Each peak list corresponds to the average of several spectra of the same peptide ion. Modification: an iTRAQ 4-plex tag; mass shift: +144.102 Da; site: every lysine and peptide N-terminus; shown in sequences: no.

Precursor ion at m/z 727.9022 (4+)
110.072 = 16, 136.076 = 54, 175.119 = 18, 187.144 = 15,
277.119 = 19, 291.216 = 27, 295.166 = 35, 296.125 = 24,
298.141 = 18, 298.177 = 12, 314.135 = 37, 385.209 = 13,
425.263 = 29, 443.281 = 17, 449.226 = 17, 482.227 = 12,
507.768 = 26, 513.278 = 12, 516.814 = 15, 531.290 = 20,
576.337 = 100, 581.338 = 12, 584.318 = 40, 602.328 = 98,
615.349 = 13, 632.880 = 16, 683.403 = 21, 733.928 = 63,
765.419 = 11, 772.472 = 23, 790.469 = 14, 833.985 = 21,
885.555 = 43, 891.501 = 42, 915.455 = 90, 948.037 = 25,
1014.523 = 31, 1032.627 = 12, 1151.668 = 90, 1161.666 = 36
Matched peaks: 175.119 y1, 425.263 y3, 1151.668 y8, 576.337 y8(2+), 632.880 y9(2+), 683.403 y10(2+), 733.928 y11(2+), 790.469 y12(2+), 833.985 y13(2+), 891.501 y14(2+), 948.037 y15(2+), 531.290 b4, 602.328 b5, 915.455 b8, 1014.523 b9, 513.278 b4-H2O, 584.318 b5-H2O, 296.125 PTD-H2O internal, 314.135 PTD internal, 110.072 imm(H)
Peptide matches:
  LEGSAPTDVLDSLTTIPELKDHLR 99%
Chemical formula: C122[13C]6H214N32[15N]2O42
Intensity explained: 65%
Cleavages seen: 13 of 23
Order taken from the database: L1-S4, P6-D8, P17-D21, H22-L23

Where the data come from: Organism of origin: Plasmodium falciparum. The spectra were recorded with HCD fragmentation.